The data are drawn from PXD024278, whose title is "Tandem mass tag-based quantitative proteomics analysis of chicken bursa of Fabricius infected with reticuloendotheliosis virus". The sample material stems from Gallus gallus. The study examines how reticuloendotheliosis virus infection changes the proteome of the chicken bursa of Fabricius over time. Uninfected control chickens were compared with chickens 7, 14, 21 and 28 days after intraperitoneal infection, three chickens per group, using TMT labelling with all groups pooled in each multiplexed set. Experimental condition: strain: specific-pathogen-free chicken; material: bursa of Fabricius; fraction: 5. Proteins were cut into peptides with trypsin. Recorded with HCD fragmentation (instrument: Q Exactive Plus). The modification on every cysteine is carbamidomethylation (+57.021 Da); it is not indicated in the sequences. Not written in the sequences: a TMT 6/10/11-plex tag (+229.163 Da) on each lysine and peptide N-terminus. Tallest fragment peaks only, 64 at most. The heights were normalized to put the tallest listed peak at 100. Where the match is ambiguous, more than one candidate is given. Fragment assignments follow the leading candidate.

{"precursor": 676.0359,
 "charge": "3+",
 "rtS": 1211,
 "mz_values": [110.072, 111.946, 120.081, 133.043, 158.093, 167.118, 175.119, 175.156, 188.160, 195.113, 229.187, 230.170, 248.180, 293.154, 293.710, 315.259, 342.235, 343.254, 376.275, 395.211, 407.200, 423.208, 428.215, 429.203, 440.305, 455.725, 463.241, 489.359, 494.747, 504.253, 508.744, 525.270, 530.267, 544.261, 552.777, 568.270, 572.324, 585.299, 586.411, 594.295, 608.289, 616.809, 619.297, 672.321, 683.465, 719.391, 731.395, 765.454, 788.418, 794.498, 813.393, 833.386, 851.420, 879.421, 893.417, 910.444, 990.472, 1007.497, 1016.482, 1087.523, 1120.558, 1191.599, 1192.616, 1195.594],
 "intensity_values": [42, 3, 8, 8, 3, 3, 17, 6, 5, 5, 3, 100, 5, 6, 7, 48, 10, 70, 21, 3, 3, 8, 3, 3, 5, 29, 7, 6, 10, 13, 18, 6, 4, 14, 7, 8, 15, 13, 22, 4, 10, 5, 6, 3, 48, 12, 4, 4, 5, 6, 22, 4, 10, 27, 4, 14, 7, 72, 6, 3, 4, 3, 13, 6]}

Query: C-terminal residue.
It is lysine (K).

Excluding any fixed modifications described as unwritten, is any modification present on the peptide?
No modification to report.

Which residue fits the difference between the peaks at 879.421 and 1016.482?
The spacing comes out at 137.061. That corresponds to histidine (H), residue mass 137.059.

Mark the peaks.
376.275  y1
489.359  y2
586.411  y3
293.710  y3^2
683.465  y4
342.235  y4^2
343.254  b1
572.324  b3
719.391  b4
879.421  b5
1016.482  b6
508.744  b6^2
1087.523  b7
544.261  b7^2
608.289  b8^2
672.321  b9^2
794.498  y5-NH3
315.259  a1
167.118  int. PP-CO
195.113  int. PP
110.072  immonium H
120.081  immonium F
133.043  immonium C(cam)
230.170  intact tag

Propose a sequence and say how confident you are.
INDFCHAQQPPIK
Estimated confidence: firm

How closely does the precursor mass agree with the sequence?
m/z (calc) = 676.0363; error = -0.6 ppm.

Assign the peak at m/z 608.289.
m/z 608.289: b8^2, the first 8 residues (INDFCHAQ), charge 2+.

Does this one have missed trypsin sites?
No.

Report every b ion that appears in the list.
b1, b3, b4, b5, b6, b7, b8 and b9.